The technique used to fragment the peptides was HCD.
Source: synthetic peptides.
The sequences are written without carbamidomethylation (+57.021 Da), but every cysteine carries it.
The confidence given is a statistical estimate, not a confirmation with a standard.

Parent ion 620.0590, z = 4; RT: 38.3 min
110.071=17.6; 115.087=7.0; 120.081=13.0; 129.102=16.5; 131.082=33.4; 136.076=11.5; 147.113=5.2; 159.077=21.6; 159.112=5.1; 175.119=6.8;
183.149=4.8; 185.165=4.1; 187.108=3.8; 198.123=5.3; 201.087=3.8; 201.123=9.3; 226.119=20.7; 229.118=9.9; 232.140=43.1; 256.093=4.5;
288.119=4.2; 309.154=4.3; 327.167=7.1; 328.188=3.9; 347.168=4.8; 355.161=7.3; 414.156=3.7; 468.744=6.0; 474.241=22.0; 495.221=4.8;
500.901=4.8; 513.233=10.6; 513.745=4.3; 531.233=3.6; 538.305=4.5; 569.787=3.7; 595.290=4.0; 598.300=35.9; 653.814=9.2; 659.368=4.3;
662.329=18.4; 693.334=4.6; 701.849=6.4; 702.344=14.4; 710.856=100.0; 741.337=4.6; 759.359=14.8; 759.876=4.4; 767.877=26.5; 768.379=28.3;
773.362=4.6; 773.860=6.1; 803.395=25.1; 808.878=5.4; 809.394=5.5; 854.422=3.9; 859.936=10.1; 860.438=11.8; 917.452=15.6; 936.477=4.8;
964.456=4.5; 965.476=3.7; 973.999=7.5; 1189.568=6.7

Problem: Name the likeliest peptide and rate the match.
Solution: {"SAEGSVLDLANPQGLAGHRQEDGR": "high"}

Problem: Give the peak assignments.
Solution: 175.12 (y1), 232.14 (y2), 347.17 (y3), 569.79 (y10++), 598.30 (y11++), 662.33 (y12++), 710.86 (y13++), 474.24 (y13+++), 767.88 (y14++), 803.40 (y15++), 859.94 (y16++), 917.45 (y17++), 974.00 (y18++), 159.08 (b2), 288.12 (b3), 759.36 (b8), 768.38 (b23+++), 653.81 (y12-NH3++), 701.85 (y13-H2O++), 702.34 (y13-NH3++), 965.48 (y18-NH3++), 513.23 (b6-H2O), 741.34 (b8-H2O), 854.42 (b9-H2O), 131.08 (a2), 159.11 (internal-SV-CO), 187.11 (internal-SV), 198.12 (internal-PQ-CO), 201.09 (internal-AE), 201.12 (internal-LD-CO), 226.12 (internal-PQ), 229.12 (internal-LD), 328.19 (internal-VLD), 110.07 (imm H), 860.44 (y16++ M+1)

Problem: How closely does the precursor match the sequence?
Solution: The expected m/z is 620.0586, making the error +0.6 ppm.

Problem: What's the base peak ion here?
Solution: m/z 710.856 is y13++: the last 13 residues (PQGLAGHRQEDGR), charge 2+.

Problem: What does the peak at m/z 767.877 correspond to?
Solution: Identity of m/z 767.877: y14++ - the last 14 residues (NPQGLAGHRQEDGR), charge 2+.